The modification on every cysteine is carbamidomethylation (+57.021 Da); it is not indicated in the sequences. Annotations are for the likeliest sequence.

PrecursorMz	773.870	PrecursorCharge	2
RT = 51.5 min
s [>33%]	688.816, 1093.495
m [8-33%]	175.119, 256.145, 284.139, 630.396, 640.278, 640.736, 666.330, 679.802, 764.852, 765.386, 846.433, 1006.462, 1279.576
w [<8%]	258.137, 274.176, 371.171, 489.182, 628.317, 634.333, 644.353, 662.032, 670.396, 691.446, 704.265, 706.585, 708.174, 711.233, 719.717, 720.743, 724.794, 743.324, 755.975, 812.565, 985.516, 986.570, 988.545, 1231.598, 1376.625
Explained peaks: 175.119 y1 | 256.145 internal PW-CO | 284.139 internal PW | 371.171 internal PWS | 688.816 y11^2 | 846.433 y7 | 1006.462 y8 | 1093.495 y9 | 1279.576 y10 | 1376.625 y11
ID: GLPWSCSENEIVR
Confidence in the match: 99%
Mods: only the fixed ones
Monoisotopic mass: 1545.7246 Da
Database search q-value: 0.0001

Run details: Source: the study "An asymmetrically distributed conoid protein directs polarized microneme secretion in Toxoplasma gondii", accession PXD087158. Sample species: Toxoplasma gondii ME49. Sample details: extract: streptavidin enrichment of biotinylated proteins, in-gel tryptic digest. Proteins were digested with trypsin.